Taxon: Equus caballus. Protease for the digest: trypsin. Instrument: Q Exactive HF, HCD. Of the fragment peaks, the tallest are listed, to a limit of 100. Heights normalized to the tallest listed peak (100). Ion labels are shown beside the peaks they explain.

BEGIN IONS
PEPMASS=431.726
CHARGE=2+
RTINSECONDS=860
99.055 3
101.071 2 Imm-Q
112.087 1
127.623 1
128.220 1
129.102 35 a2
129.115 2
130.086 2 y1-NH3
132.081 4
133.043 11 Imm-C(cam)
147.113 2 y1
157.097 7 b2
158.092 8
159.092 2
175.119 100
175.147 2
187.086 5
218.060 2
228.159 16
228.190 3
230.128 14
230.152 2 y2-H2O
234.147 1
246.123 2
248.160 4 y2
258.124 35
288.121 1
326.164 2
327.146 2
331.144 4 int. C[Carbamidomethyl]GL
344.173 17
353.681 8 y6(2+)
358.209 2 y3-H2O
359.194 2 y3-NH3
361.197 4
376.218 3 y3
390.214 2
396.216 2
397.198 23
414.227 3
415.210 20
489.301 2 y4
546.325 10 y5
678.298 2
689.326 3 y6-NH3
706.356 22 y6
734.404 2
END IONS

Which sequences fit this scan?
GVC[Carbamidomethyl]GLQTK
Confidence: 99%